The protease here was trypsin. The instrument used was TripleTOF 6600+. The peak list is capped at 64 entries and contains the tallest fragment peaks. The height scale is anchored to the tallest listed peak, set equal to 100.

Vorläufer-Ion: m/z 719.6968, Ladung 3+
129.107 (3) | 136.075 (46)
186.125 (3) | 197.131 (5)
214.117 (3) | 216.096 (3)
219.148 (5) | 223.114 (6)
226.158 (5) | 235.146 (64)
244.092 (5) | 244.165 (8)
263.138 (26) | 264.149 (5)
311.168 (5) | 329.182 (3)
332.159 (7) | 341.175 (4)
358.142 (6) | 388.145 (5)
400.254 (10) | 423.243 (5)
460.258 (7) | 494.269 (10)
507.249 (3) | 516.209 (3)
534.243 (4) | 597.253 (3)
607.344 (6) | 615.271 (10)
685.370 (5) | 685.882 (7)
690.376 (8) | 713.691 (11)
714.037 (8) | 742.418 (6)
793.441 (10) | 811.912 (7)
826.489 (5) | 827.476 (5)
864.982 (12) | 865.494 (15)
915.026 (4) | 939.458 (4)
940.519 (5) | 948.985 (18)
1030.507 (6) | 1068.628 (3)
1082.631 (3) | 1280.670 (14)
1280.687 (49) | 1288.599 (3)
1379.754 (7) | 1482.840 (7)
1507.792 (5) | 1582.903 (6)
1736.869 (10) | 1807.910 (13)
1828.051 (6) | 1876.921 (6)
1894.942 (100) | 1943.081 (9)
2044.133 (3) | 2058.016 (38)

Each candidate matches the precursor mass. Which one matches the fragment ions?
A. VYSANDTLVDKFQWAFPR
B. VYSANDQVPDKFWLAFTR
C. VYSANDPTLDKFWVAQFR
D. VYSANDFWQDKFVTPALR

Candidate B. Matched b and y ions per candidate: 7 for A, 14 for B, 7 for C and 7 for D.

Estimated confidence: near certain, 99%
Identified fragments:
y3 +FTR: 423.243
y4 +A: 494.269
y6 +WL: 793.441
y7 +F: 940.519
y10 +PDK: 1280.687
y11 +V: 1379.754
y11²⁺: 690.376
y12 +Q: 1507.792
y13²⁺ +D: 811.912
y14 +N: 1736.869
y15 +A: 1807.910
y16 +S: 1894.942
y17 +Y: 2058.016
b2 +VY: 263.138
y16-H2O: 1876.921
y16-NH3²⁺: 939.458
b3-H2O: 332.159
a2: 235.146
parent-H2O³⁺: 713.691
DQ-CO internal: 216.096
DQ internal: 244.092
SAND internal: 388.145
immonium Y: 136.075